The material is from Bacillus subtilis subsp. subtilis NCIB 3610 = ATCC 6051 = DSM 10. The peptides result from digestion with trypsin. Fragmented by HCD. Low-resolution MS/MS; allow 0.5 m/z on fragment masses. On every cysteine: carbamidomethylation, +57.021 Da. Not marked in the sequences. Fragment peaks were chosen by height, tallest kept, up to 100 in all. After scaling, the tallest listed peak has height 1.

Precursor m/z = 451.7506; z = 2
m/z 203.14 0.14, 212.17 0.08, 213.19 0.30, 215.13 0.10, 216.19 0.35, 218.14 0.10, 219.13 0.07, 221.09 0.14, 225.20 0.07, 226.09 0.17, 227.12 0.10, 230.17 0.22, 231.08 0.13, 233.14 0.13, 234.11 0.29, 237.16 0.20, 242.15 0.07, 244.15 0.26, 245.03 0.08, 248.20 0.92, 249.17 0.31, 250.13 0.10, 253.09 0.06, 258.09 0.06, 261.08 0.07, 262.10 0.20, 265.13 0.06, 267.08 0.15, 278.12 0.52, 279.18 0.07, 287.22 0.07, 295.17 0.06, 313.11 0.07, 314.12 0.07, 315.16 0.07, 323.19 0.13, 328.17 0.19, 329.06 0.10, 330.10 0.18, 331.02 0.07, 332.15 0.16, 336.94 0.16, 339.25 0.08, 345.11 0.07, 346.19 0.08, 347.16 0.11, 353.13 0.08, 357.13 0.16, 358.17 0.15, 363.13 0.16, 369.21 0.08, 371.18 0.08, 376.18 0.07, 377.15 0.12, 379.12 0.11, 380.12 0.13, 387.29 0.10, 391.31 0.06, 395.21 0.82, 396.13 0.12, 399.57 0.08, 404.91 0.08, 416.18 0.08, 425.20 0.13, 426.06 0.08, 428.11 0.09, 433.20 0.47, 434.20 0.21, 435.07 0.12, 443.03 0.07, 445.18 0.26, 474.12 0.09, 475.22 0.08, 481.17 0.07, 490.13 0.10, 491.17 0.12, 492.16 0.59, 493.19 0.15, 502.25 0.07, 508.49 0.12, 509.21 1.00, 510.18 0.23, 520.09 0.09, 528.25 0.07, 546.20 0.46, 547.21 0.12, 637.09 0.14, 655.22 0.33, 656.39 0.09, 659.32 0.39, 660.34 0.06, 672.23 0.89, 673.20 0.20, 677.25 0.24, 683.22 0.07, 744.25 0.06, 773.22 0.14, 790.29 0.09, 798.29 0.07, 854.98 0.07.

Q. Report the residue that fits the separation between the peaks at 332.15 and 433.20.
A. The residue matching the gap of 101.05 is threonine (T), residue mass 101.05.

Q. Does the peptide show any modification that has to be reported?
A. No, none.

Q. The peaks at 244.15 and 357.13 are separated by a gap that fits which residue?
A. The spacing comes out at 112.98. That corresponds to leucine or isoleucine (L/I), residue mass 113.08.

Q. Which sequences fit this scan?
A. NELLTNAK
ID confidence: almost certain, 99%

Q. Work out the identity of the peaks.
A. y2 +AK 218.14; y3 +N 332.15; y4 +T 433.20; y5 +L 546.20; y6 +L 659.32; y7++ +E 395.21; b2 +NE 244.15; b3 +L 357.13; y3-H2O 314.12; y3-NH3 315.16; y4-NH3 416.18; y5-H2O 528.25; b2-H2O 226.09; b3-H2O 339.25; a2 216.19; y5 isotope 547.21; y6 isotope 660.34

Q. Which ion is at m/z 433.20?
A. It is y4 at m/z 433.20: the last 4 residues (TNAK), charge 1+.

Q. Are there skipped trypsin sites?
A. No missed sites.

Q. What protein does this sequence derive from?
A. Toxin YobL (yobL, O34330), residues 443 to 450.

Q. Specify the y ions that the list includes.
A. y2, y3, y4, y5, y6 and y7.